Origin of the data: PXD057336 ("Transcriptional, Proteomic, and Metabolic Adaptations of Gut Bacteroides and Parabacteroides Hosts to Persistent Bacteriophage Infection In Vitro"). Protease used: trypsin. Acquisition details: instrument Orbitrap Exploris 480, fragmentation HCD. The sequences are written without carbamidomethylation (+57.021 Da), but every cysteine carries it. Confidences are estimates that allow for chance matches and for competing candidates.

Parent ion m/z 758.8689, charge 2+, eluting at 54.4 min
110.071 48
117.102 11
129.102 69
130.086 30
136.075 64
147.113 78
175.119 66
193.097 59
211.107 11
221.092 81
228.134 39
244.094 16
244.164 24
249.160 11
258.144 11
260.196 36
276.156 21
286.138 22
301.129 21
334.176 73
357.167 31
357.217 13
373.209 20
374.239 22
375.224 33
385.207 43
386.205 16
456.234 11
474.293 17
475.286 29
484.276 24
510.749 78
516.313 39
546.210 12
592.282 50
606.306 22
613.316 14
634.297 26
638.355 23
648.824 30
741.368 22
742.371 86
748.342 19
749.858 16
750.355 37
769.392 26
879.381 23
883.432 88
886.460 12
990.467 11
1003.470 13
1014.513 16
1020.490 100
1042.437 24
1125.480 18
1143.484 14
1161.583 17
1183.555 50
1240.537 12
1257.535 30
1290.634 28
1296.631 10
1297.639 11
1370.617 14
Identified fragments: 147.113: y(1), 260.196: y(2), 374.239: y(3), 475.286: y(4), 638.355: y(5), 769.392: y(6), 883.432: y(7), 1020.490: y(8), 510.749: y(8)++, 1183.555: y(9), 592.282: y(9)++, 1296.631: y(10), 648.824: y(10)++, 221.092: b(2), 334.176: b(3), 634.297: b(5), 748.342: b(6), 879.381: b(7), 1042.437: b(8), 1143.484: b(9), 1257.535: b(10), 1370.617: b(11), 129.102: y(1)-H2O, 130.086: y(1)-NH3, 357.217: y(3)-NH3, 1003.470: y(8)-NH3, 1125.480: b(9)-H2O, 193.097: a(2), 606.306: a(5), 749.858: prec-H2O++, 750.355: prec-NH3++, 228.134: int NL, 301.129: int YH, 546.210: int YHNM, 110.071: H immonium, 136.075: Y immonium, 1297.639: y(10) M+1
Interpretation: GYLYHNMYTNLK
Estimated probability: 99%
Not ruled out: n/a
PTMs: none | Monoisotopic mass: 1515.7180 Da | Precursor error: +3.4 ppm | Cleavages seen: 10 of 11 | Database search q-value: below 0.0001 | Residues whose order the peaks leave open: G1-Y2